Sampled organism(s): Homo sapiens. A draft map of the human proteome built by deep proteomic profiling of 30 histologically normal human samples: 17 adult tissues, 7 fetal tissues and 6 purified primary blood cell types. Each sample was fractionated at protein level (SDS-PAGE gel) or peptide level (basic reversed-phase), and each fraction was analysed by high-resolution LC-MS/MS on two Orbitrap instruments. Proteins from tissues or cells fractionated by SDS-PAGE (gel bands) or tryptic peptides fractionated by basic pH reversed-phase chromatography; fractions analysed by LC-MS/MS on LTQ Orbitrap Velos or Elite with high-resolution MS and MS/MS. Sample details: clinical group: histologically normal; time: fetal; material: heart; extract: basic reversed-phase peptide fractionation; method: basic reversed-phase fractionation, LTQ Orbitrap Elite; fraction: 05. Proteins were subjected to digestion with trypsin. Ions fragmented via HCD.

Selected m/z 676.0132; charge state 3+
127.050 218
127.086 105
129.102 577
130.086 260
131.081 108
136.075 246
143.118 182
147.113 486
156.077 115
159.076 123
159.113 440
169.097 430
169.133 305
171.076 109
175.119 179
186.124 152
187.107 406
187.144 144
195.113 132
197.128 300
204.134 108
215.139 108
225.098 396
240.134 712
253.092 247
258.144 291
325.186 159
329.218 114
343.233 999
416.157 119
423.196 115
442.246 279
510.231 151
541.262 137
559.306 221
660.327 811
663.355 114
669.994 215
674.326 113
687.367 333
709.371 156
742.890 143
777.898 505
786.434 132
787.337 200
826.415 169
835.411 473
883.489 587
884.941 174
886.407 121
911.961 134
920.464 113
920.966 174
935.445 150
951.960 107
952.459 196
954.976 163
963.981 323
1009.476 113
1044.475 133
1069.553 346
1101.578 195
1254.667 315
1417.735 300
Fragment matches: 147.113 is y1, 343.233 is y3, 559.306 is y5, 687.367 is y6, 786.434 is y7, 883.489 is y8, 442.246 is y8++, 1069.553 is y10, 1254.667 is y12, 1417.735 is y13, 709.371 is y13++, 777.898 is y14++, 835.411 is y15++, 884.941 is y16++, 920.464 is y17++, 963.981 is y18++, 187.107 is b2, 258.144 is b3, 129.102 is y1-H2O, 130.086 is y1-NH3, 954.976 is y18-H2O++, 169.097 is b2-H2O, 240.134 is b3-H2O, 159.113 is a2, 131.081 is int. SA-CO, 159.076 is int. SA, 169.133 is int. PV-CO, 186.124 is int. GK, 197.128 is int. PV, 225.098 is int. N(deam)H-CO, 253.092 is int. N(deam)H, 325.186 is int. PVQ, 416.157 is int. N(deam)HY, 423.196 is int. AVN(deam)H, 541.262 is int. PVQSE, 136.075 is imm. Y, 920.966 is y17++ 13C
Peptide candidates:
1. VSAVN(deam)HYGKGEPVQSEPVK, probability 99%
Elemental formula: C89H140N24O30 | Monoisotopic mass: 2025.0167 Da | Explained intensity: 72% | Bond coverage: 14 of 18 | Protein: Titin (TTN, Q8WZ42) | Residues: 21473-21491 | Measured neutral mass: 2025.018 Da | Stretches of unproven order: G8-K9, G10-E11, S15-E16, P17-V18